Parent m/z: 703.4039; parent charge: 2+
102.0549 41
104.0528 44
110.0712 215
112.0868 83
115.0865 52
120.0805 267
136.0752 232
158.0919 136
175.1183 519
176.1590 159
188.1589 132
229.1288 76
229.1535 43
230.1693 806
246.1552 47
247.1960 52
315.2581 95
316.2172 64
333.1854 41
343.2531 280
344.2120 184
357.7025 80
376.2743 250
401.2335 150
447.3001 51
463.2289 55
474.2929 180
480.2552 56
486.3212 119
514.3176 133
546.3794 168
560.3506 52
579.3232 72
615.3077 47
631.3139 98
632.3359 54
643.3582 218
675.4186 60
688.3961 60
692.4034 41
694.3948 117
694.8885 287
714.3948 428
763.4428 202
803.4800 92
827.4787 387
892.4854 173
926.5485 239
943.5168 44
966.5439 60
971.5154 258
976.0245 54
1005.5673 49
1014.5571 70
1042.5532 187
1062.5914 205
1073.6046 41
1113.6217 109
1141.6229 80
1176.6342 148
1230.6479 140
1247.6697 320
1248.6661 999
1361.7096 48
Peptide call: [TMT6plex]-NGIEAIVFSAR (very high, 99%)
Formula: C60[13C]4H105N16[15N]O18
Matched intensity: 51%
Backbone bonds with an ion: 10 of 10
Source protein: EGF-like domain-containing protein (NEMVEDRAFT_v1g216821, A7SSL3)
Residues: 692-702
Protein's organism: Nematostella vectensis
Residues the ladder does not order: none
Fragment annotation: {"230.1693": "intact tag", "175.1183": "y1", "714.3948": "b5", "827.4787": "b6", "694.8885": "precursor-NH3^2+", "120.0805": "imm. F", "926.5485": "b7", "643.3582": "b4", "1062.5914": "y10", "763.4428": "y7", "344.2120": "b1", "892.4854": "y8", "401.2335": "b2", "158.0919": "y1-NH3", "514.3176": "b3", "486.3212": "a3", "694.3948": "precursor-H2O^2+", "112.0868": "imm. R-NH3", "229.1288": "y2-NH3", "579.3232": "y5", "316.2172": "a1", "480.2552": "y4", "463.2289": "y4-NH3", "1005.5673": "y9", "246.1552": "y2", "102.0549": "imm. E", "333.1854": "y3", "692.4034": "y6"}

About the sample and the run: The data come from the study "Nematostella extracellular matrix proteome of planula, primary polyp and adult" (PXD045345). Organism: Nematostella vectensis. Experimental condition: material: decellularized mesoglea (extracellular matrix). Proteolysis was carried out with trypsin. For these measurements the instrument was Q Exactive.